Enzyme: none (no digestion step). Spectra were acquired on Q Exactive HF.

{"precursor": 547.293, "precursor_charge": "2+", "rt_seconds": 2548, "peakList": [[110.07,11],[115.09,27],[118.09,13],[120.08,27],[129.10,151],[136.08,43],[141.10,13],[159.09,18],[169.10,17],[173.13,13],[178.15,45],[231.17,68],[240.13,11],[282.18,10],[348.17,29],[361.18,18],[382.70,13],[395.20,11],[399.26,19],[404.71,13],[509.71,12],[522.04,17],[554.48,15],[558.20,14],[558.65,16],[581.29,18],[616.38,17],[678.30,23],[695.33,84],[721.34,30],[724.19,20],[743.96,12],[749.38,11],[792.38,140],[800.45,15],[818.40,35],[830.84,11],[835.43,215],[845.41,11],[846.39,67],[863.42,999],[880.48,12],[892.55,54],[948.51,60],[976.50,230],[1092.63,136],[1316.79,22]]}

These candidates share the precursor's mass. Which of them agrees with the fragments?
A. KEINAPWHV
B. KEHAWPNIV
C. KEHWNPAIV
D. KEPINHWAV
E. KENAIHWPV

The answer is C. Series b and y, matched ions: 2 for A, 6 for B, 10 for C, 2 for D and 2 for E.

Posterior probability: 0.99
Marked peaks: 118.09 y1; 231.17 y2; 399.26 y4; 395.20 b3; 581.29 b4; 695.33 b5; 348.17 b5(2+); 792.38 b6; 863.42 b7; 976.50 b8; 240.13 b2-18; 678.30 b5-17; 845.41 b7-18; 846.39 b7-17; 835.43 a7; 948.51 a8; 141.10 internal-PA-28; 169.10 internal-PA; 282.18 internal-PAI; 110.07 imm. H; 159.09 imm. W